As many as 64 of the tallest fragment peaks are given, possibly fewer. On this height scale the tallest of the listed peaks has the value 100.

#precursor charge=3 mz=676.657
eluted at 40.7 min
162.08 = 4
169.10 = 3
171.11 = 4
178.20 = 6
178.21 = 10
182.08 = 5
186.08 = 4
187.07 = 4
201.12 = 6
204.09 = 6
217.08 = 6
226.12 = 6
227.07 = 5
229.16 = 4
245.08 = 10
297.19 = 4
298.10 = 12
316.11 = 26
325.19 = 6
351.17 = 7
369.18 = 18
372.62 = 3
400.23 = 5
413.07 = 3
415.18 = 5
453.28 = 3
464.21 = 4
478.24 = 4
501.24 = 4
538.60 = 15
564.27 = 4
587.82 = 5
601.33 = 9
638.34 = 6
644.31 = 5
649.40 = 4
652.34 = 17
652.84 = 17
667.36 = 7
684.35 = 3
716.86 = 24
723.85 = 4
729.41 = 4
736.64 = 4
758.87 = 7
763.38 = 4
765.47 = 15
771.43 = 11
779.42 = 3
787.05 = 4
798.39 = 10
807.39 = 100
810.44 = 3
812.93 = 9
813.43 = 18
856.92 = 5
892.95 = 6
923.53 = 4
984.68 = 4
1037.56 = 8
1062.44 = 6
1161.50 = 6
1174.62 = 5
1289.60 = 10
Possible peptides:
1. EDAVPAGVKVEEINHEEY - 90%
PTMs: none; Molecular formula: C88H134N22O33; Bond coverage: 8 of 17; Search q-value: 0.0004; Protein: Plastocyanin (LOC112274486, A9RT82); Organism: Physcomitrium patens; Order not shown by the fragments: E1-D2, A6-V8, E11-E17
Peak labels: 182.08 y(1), 1062.44 y(8), 1161.50 y(9), 1289.60 y(10), 758.87 y(13) 2+, 807.39 y(14) 2+, 856.92 y(15) 2+, 245.08 b(2), 316.11 b(3), 415.18 b(4), 798.39 y(14)-H2O 2+, 227.07 b(2)-H2O, 298.10 b(3)-H2O, 217.08 a(2), 226.12 int. PAG, 325.19 int. VPAG, 453.28 int. PAGVK

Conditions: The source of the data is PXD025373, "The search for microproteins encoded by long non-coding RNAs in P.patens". The sample derives from Physcomitrium patens. The samples were not digested with a protease. Spectra were acquired by HCD fragmentation; the instrument was Q Exactive HF.